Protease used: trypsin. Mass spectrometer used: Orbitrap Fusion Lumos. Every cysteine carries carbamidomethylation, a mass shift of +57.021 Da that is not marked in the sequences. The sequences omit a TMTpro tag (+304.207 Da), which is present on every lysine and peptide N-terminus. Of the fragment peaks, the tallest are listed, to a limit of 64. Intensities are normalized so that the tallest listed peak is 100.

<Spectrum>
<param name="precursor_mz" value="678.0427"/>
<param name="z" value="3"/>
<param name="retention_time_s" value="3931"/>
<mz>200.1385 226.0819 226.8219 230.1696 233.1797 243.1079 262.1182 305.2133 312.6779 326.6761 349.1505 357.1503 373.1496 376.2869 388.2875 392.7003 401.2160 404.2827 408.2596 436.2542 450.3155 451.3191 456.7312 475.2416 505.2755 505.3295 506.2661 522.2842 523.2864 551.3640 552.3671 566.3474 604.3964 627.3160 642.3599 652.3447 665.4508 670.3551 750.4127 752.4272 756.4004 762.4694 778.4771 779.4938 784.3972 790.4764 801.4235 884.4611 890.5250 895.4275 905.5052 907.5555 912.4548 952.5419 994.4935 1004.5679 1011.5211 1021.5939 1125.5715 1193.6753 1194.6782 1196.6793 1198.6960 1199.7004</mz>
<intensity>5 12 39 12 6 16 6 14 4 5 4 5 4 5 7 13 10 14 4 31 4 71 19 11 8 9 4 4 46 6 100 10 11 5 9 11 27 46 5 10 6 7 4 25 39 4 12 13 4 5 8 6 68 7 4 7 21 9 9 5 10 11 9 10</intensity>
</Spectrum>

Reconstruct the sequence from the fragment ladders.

Charge 3+ and m/z 678.0427 put the neutral mass of the precursor at 2031.106 Da.

With water plus a proton (19.018) as the starting point, the y ladder from the C-terminus reads:
y1 451.3191: +432.3013 = K(+304.21)
y2 552.3671: +101.0480 = T
y3 665.4508: +113.0837 = L/I
y4 779.4938: +114.0430 = N
y5 907.5555: +128.0617 = Q
y6 1021.5939: +114.0384 = N
Final y -> MH+: 1010.52 = a gap, left open

We read the b series from the N-terminus, starting from a proton (1.007):
b1 436.2542: +435.2469 = M with the terminal +304.21
b2 523.2864: +87.0322 = S
b3 670.3551: +147.0687 = F
b4 784.3972: +114.0421 = N
b5 912.4548: +128.0576 = Q
b6 1011.5211: +99.0663 = V
b7 1125.5715: +114.0504 = N

The matching sequence is MSFNQVNQNLTK, which has a calculated mass of 2031.107 Da. The ladders do not distinguish L from I.

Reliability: 0.99
Annotation:
ion	m/z
y1	451.32
y2	552.37
y3	665.45
y4	779.49
y5	907.56
y6	1021.59
b1	436.25
b2	523.29
b3	670.36
b4	784.40
b5	912.45
b6	1011.52
b7	1125.57
y4-17	762.47
y5-17	890.53
y6-17	1004.57
b2-18	505.28
b3-18	652.34
b5-17	895.43
b6-17	994.49
a1	408.26
a3	642.36
a4	756.40
a5	884.46
int. NQ	243.11
int. FN	262.12
int. SFN	349.15
int. NQN	357.15
intact tag	305.21